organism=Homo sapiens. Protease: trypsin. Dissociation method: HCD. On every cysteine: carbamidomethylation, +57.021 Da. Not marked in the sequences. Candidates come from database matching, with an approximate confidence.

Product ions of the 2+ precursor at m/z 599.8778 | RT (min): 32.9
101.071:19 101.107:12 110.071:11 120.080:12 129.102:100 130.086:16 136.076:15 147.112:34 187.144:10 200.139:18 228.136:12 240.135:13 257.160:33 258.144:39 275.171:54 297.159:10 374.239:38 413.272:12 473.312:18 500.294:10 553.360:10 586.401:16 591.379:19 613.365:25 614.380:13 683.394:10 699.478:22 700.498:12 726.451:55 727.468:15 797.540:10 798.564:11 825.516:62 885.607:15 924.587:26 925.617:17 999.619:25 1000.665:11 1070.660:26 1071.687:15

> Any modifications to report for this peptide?
None.

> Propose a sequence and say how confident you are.
1. KANSVLLVVQK (99%)

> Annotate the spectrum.
101.071 immonium Q | 101.107 a1 | 129.102 y1-H2O | 130.086 y1-NH3 | 147.112 y1 | 200.139 b2 | 228.136 int(VQ) | 257.160 y2-H2O | 258.144 y2-NH3 | 275.171 y2 | 297.159 b3-NH3 | 374.239 y3 | 413.272 int(SVLL) | 473.312 y4 | 586.401 y5 | 613.365 b6 | 699.478 y6 | 726.451 b7 | 825.516 b8 | 924.587 b9 | 999.619 y9 | 1070.660 y10

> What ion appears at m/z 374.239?
Peak at m/z 374.239, assigned y3: the last 3 residues (VQK), charge 1+.

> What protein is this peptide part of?
Glucosylceramide transporter ABCA12 (ABCA12, Q86UK0), residues 288 to 298.

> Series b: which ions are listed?
b2, b6, b7, b8 and b9.